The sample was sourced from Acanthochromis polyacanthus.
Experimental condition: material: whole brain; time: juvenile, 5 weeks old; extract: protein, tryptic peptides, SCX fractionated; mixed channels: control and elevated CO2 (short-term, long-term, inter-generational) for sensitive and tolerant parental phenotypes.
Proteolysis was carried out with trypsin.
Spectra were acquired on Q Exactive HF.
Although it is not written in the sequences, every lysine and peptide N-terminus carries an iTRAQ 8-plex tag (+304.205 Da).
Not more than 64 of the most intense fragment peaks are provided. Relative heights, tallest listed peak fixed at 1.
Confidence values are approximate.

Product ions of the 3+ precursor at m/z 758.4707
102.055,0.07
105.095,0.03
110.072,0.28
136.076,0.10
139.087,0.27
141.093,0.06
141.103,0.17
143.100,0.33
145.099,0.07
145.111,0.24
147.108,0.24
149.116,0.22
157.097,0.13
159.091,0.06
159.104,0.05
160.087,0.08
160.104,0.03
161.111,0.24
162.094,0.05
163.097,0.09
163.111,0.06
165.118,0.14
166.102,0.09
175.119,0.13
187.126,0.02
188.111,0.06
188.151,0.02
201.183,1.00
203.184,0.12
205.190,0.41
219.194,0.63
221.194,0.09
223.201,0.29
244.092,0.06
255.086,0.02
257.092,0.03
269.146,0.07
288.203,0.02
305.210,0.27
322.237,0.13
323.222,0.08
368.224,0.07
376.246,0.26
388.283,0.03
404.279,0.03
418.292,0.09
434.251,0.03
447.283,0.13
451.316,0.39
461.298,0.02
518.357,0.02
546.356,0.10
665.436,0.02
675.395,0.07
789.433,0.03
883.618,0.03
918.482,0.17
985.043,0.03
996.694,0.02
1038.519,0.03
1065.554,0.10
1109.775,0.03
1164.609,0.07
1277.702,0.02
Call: AAVENEFVLLKK
Posterior probability: 0.99
Modifications: only the fixed ones | Formula: C84[13C]21H177N24[15N]3O27 | Precursor error: -0.9 ppm | Explained intensity: 21% | Species: Acanthochromis polyacanthus | Precursor neutral mass: 2272.390 Da
Peak identities:
ion	m/z
y1	451.316
whole tag	305.210
b1	376.246
b6	918.482
b2	447.283
b7	1065.554
b3	546.356
b4	675.395
imm E	102.055
b8	1164.609
y4	1109.775
y2	883.618
b5	789.433
y3	996.694
a3	518.357
b9	1277.702